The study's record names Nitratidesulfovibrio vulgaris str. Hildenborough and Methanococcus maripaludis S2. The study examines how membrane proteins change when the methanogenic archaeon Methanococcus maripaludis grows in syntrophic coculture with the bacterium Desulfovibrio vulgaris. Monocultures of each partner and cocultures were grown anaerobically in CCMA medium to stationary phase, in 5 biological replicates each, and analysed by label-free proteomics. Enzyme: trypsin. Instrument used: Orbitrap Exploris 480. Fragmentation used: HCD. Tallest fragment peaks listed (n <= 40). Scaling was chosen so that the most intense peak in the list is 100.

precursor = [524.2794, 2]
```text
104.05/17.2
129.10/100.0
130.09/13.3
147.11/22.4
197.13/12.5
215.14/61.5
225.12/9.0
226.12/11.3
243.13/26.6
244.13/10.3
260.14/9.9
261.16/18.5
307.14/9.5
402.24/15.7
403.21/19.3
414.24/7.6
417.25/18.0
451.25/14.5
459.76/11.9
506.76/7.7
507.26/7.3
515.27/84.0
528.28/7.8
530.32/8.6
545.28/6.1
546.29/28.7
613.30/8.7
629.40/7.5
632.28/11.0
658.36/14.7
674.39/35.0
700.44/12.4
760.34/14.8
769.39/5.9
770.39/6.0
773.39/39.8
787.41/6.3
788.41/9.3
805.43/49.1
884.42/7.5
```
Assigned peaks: 147.11 -> y1+ +K; 261.16 -> y2+ +N; 417.25 -> y4+ +GV; 546.29 -> y5+ +E; 674.39 -> y6+ +K; 805.43 -> y7+ +M; 403.21 -> y7++; 459.76 -> y8++ +L; 243.13 -> b2+ +EL; 129.10 -> y1-H2O+; 130.09 -> y1-NH3+; 244.13 -> y2-NH3+; 528.28 -> y5-H2O+; 451.25 -> y8-NH3++; 225.12 -> b2-H2O+; 613.30 -> b5-H2O+; 769.39 -> b7-H2O+; 884.42 -> b8-NH3+; 215.14 -> a2+; 515.27 -> prec-H2O++; 260.14 -> int MK; 414.24 -> int KEGV; 104.05 -> imm M
Matches:
#1 ELMKEGVNK - secure, 99%
Chemical formula: C44H78N12O15S
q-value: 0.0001
From protein: Large ribosomal subunit protein uL29 (rpl29, Q6LXE6)
Protein positions: 27-35
Taxon: Methanococcus maripaludis
Order not shown by the fragments: G6-V7
Probably mixed in: RM(+15.99)AEGAQLAVKPSAK/3 at m/z 524.96, with 402.24 -> y4+; 629.40 -> y6+; 632.28 -> b6+; 700.44 -> y7+; 760.34 -> b7+